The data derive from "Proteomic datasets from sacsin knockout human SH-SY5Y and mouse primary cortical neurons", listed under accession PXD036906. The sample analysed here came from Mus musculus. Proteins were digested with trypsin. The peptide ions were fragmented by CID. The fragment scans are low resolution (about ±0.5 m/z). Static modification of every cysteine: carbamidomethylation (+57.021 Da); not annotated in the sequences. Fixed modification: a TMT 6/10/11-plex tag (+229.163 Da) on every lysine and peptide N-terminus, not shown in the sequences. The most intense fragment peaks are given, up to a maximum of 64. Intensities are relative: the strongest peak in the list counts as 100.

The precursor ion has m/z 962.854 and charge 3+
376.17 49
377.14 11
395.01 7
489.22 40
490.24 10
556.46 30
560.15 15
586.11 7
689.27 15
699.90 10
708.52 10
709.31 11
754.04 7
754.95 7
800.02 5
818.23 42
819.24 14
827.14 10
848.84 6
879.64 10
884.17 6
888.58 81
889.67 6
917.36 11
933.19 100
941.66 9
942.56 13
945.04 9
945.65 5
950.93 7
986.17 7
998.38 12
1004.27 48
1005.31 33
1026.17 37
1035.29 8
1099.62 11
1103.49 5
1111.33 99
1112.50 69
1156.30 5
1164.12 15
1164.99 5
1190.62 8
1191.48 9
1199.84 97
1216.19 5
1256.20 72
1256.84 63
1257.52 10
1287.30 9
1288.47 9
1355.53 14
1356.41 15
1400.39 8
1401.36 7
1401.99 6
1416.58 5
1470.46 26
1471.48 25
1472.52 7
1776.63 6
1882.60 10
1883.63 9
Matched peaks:
1111.33 → b8
1199.84 → b20^2
888.58 → y14^2
1256.20 → b21^2
1112.50 → b8 M+1
376.17 → y1
1004.27 → y7
818.23 → y5
489.22 → y2
1026.17 → b17-18^2
1005.31 → y7 M+1
1470.46 → b11
1471.48 → b11 M+1
1356.41 → b10 M+1
1164.12 → b19^2
560.15 → y3
689.27 → y4
1355.53 → b10
819.24 → y5 M+1
998.38 → b7
377.14 → y1 M+1
917.36 → y6
1099.62 → b18^2
709.31 → y11^2
699.90 → y11-18^2
490.24 → y2 M+1
827.14 → b5
1882.60 → b15
941.66 → b15^2
1191.48 → b9-17
945.04 → y15^2
1883.63 → b15 M+1
1190.62 → y9 or b20-18^2
1035.29 → b17^2
586.11 → b3
848.84 → b13^2
884.17 → b6
1103.49 → y8
1416.58 → y11
Likeliest peptide: VQELQGNLPFDPESVSVEEALK
Confidence: 0.99
Mods: only the fixed ones
Formula: C123[13C]8H210N28[15N]2O42
Calculated mass: 2885.5428 Da
Intensity explained: 74%
Bonds covered: 16 of 21
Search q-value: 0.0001
Protein: Elongator complex protein 1 (Elp1, Q7TT37)
Protein's organism: Mus musculus
Measured neutral mass: 2885.540 Da
Residues whose order the peaks leave open: V1-E3, L4-Q5, P9-F10, P12-E13